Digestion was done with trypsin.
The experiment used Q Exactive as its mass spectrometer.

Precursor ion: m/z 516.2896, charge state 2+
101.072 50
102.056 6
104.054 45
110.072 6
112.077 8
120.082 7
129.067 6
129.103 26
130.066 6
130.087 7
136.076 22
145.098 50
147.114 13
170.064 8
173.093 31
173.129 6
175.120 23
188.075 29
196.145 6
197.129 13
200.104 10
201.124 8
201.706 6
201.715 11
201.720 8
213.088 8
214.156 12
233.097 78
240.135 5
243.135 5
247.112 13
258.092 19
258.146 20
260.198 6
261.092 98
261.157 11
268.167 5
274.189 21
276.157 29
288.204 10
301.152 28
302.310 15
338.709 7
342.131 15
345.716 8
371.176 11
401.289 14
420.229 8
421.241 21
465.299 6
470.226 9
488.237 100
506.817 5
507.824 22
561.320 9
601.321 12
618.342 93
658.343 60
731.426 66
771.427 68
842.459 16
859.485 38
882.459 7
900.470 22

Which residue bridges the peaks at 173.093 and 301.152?
A gap of 128.059 fits glutamine (Q), residue mass 128.059.

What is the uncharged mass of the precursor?
The expression (m/z − 1.00728) × 2 evaluates to 1030.565 Da.

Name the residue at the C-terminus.
R, that is, arginine.

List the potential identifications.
{"TAQIGC(+57.02)LLR": 0.99}

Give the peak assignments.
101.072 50 immonium Q
102.056 6 unknown
104.054 45 unknown
110.072 6 unknown
112.077 8 unknown
120.082 7 unknown
129.067 6 unknown
129.103 26 unknown
130.066 6 unknown
130.087 7 unknown
136.076 22 unknown
145.098 50 a2
147.114 13 unknown
170.064 8 unknown
173.093 31 b2
173.129 6 unknown
175.120 23 y1
188.075 29 unknown
196.145 6 unknown
197.129 13 unknown
200.104 10 unknown
201.124 8 unknown
201.706 6 unknown
201.715 11 unknown
201.720 8 unknown
213.088 8 unknown
214.156 12 unknown
233.097 78 unknown
240.135 5 unknown
243.135 5 unknown
247.112 13 unknown
258.092 19 unknown
258.146 20 unknown
260.198 6 unknown
261.092 98 unknown
261.157 11 unknown
268.167 5 unknown
274.189 21 unknown
276.157 29 unknown
288.204 10 y2
301.152 28 b3
302.310 15 unknown
338.709 7 unknown
342.131 15 unknown
345.716 8 unknown
371.176 11 unknown
401.289 14 y3
420.229 8 unknown
421.241 21 unknown
465.299 6 unknown
470.226 9 unknown
488.237 100 unknown
506.817 5 unknown
507.824 22 unknown
561.320 9 y4
601.321 12 y5-NH3
618.342 93 y5
658.343 60 unknown
731.426 66 y6
771.427 68 unknown
842.459 16 y7-NH3
859.485 38 y7
882.459 7 unknown
900.470 22 unknown

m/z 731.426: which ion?
Identity of m/z 731.426: y6 - the last 6 residues (IGCLLR), charge 1+.

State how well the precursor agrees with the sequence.
Theoretical m/z 516.2870; mass error +5.1 ppm.

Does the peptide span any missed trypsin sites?
No missed sites.